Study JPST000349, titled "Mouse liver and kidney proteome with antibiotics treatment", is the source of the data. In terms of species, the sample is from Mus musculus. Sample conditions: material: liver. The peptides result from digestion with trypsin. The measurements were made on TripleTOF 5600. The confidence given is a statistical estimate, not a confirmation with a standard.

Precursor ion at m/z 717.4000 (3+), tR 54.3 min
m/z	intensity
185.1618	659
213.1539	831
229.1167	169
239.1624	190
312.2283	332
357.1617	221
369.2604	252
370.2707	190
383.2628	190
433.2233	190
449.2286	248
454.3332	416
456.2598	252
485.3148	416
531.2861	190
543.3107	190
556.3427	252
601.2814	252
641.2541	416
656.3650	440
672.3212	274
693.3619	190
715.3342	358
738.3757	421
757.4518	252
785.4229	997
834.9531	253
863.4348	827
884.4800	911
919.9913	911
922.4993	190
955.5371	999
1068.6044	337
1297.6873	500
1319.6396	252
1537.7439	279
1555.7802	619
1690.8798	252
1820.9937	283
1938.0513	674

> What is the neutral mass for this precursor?
2149.178 Da, obtained as 3 × (m/z − 1.00728).

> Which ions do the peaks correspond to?
y4 = 456.2598, y6 +IS = 656.3650, y7 +E = 785.4229, y8 +V = 884.4800, y9 +A = 955.5371, y10 +L = 1068.6044, y13 +GGD = 1297.6873, y16 +GNS = 1555.7802, y17++ +I = 834.9531, y18++ +G = 863.4348, y19++ +I = 919.9913, y20 +V = 1938.0513, b3 +VIV = 312.2283, y16-H2O = 1537.7439, y19-H2O = 1820.9937, a2 = 185.1618

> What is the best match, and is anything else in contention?
VIVIGIGNSGGDLAVEISHTAK
How sure: confident, 99%
Other contenders: none